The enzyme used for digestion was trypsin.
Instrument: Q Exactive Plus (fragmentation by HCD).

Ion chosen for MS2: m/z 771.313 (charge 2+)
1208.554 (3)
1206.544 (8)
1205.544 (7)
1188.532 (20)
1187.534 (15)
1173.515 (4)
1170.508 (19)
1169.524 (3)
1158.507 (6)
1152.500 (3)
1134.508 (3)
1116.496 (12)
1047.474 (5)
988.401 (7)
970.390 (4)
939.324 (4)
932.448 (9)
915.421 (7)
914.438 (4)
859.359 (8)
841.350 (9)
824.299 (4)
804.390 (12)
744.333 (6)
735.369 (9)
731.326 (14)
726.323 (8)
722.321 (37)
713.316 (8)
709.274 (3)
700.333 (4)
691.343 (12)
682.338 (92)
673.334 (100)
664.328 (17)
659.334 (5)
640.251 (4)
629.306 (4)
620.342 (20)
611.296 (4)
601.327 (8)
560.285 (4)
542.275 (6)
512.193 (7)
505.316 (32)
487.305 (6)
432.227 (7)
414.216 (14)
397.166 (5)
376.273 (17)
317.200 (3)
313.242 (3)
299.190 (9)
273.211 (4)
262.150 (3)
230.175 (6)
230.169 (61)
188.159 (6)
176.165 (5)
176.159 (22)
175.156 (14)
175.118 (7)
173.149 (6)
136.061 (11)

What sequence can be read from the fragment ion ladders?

Precursor m/z 771.313, charge 2+, neutral mass 1540.611 Da.

With water plus a proton (19.018) as the starting point, the y ladder from the C-terminus reads:
y1 376.273: +357.255 = K(+229.16)
y2 505.316: +129.043 = E
y3 620.342: +115.026 = D
y4 735.369: +115.027 = D
Whole peptide (MH+) minus the last y ion: 806.25 = residues not identified by this step

Series: b; read from: N-terminus; start: a proton (1.007):
b1 397.166: +396.159 = S(+79.97) with the terminal +229.16
b2 512.193: +115.027 = D
b3 640.251: +128.058 = Q

Across the two ladders, b 640.251 to the complement of y 735.369: 167.01 = S(+79.97)

For the matched peptide, (tmt)-S(ph)DQS(ph)DDEK(tmt), the calculated mass is 1540.610 Da.

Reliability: 0.99
Matched peaks: whole tag (230.169) | y(1) (376.273) | b(1) (397.166) | b(2)-H3PO4 (414.216) | y(2)-H2O (487.305) | y(2) (505.316) | b(2) (512.193) | b(3)-H3PO4 (542.275) | y(3) (620.342) | b(3) (640.251) | b(4)-H3PO4 (709.274) | prec-H3PO4(2+) (722.321) | y(4) (735.369) | y(5)-H3PO4 (804.390) | b(5)-H3PO4 (824.299) | y(6)-H3PO4 (932.448) | b(6)-H3PO4 (939.324) | y(7)-H3PO4 (1047.474)